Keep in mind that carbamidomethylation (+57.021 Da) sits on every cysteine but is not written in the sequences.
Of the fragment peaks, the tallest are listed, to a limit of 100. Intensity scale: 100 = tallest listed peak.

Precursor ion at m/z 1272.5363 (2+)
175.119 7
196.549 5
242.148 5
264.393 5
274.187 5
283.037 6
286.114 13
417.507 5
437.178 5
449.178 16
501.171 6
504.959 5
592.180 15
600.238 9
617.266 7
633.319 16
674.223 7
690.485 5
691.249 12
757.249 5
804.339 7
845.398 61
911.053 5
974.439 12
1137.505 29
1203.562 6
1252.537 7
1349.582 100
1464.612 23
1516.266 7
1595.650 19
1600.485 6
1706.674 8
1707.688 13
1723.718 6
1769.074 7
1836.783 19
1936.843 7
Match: NGNYCVLQMDPDYEPDETEVR
Confidence: 0.99
Runners-up: none
Calculated monoisotopic mass: 2543.0581 Da | Error: -0.0 ppm | Intensity explained: 78% | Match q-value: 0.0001 | Source protein: Bifunctional purine biosynthesis protein ATIC (ATIC, A0A671X2J0) | Position in protein: 368-388 | Observed mass: 2543.058 Da | Residues the ladder does not order: N1-N3, C5-V6, P15-D16, E17-E19
Fragment matches: 175.12 -> y1, 242.15 -> int. LQ, 274.19 -> y2, 286.11 -> b3, 449.18 -> b4, 592.18 -> b5-NH3, 633.32 -> y5, 691.25 -> b6-NH3, 804.34 -> b7-NH3, 845.40 -> y7, 974.44 -> y8, 1137.51 -> y9, 1252.54 -> y10, 1349.58 -> y11, 1464.61 -> y12, 1595.65 -> y13, 1706.67 -> y14-NH3, 1707.69 -> y14-NH3+i, 1723.72 -> y14, 1836.78 -> y15

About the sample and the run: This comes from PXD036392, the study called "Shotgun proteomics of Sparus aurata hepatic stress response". The sample material stems from Sparus aurata. Sample details: material: liver; trial: net handling; time: 45 days. Enzyme: trypsin. Acquisition instrument: Q Exactive.